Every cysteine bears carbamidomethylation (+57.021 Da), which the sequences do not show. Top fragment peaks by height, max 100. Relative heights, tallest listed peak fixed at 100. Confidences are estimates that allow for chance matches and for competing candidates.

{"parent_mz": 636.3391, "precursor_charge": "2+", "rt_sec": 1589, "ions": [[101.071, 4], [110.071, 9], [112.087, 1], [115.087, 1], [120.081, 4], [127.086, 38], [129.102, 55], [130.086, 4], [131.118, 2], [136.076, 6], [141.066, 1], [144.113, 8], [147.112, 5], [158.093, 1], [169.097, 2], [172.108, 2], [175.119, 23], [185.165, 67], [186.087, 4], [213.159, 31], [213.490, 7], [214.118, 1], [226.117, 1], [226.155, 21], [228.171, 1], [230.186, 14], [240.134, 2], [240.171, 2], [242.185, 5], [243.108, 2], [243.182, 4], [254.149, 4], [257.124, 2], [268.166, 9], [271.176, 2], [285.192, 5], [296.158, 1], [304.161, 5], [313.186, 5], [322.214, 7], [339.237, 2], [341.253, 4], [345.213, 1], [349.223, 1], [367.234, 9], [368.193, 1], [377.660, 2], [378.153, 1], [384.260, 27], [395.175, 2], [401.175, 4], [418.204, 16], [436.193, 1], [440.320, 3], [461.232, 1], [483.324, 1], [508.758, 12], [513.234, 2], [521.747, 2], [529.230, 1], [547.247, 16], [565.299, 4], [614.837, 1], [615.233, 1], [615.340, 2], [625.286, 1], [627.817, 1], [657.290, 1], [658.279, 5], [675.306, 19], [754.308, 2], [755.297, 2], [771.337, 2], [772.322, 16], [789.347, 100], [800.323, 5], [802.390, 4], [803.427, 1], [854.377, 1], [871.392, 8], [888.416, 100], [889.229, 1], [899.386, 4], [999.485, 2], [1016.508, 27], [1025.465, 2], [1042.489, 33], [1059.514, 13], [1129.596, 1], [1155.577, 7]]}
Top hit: no reliable match

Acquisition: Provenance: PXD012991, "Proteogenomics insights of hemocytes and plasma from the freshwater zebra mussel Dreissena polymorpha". The sample derives from Dreissena polymorpha. For digestion, trypsin was used. The measurements were made on Q Exactive.